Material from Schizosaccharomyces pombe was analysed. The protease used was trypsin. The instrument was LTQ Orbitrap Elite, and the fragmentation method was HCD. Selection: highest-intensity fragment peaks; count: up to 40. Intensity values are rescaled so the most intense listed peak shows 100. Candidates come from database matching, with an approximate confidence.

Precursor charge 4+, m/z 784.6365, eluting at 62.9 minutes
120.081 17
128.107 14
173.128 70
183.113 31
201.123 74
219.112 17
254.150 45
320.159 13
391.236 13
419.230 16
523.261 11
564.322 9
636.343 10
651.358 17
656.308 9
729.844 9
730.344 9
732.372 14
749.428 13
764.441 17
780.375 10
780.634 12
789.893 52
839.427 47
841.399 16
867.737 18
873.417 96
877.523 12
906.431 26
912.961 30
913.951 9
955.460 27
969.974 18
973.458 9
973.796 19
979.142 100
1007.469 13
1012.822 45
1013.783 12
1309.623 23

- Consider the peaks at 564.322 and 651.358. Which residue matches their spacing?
  Difference 87.036, in line with serine (S) (residue mass 87.032).

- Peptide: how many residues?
  Residue count: 28.

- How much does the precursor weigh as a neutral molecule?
  Mass (neutral) 3134.517 Da, computed as (m/z − 1.00728) × 4.

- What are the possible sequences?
  VTAFVPHDGC(+57.02)LNFVDENDEVLLSGFGRK
ID confidence: 0.98
Other contenders: -

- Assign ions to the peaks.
  564.322 y5; 651.358 y6; 764.441 y7; 877.523 y8; 732.372 y13^2+; 789.893 y14^2+; 839.427 y15^2+; 912.961 y16^2+; 969.974 y17^2+; 1309.623 y23^2+; 873.417 y23^3+; 906.431 y24^3+; 955.460 y25^3+; 979.142 y26^3+; 1012.822 y27^3+; 201.123 b2; 419.230 b4; 656.308 b12^2+; 729.844 b13^2+; 183.113 b2-H2O; 254.150 b3-H2O; 173.128 a2; 391.236 a4; 780.375 p-NH3^4+; 219.112 int AF; 320.159 int TAF; 120.081 imm(F); 730.344 b13^2+ 13C